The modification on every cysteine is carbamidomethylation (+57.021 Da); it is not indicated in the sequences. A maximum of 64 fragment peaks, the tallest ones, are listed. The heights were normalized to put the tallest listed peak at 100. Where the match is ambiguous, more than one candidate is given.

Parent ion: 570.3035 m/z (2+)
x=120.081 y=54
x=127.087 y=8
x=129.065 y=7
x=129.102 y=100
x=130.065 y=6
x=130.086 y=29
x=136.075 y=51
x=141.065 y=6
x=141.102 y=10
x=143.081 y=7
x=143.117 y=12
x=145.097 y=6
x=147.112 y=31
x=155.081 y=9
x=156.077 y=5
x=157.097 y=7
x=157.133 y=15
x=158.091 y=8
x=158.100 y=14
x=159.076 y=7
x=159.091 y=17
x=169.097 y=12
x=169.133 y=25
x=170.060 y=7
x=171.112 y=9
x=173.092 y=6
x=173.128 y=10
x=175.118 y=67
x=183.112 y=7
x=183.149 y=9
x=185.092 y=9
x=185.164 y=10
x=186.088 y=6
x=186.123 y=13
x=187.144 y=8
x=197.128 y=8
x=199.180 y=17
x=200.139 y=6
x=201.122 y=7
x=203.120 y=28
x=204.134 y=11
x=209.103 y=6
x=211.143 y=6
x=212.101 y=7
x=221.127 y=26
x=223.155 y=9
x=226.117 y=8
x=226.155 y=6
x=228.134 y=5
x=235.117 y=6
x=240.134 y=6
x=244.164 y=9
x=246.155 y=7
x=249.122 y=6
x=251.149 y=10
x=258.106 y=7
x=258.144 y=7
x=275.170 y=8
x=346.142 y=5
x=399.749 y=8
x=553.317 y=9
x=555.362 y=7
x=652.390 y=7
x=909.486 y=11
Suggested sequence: MVDAAVAHGLR
Assignment confidence: 0.75
Lower-ranked matches: none in contention
Precursor neutral mass: 1138.592 Da
Peak identities: {"y1": 175.118, "y5": 553.317, "y6": 652.390, "y9": 909.486, "b3": 346.142, "y1-NH3": 158.091, "a2": 203.120}

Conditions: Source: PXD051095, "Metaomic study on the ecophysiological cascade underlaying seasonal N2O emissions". Sample conditions: organism: wastewater treatment plant microbial community; extract: total protein, tryptic peptides. Proteins were subjected to digestion with trypsin. These are HCD spectra acquired on Q Exactive Plus.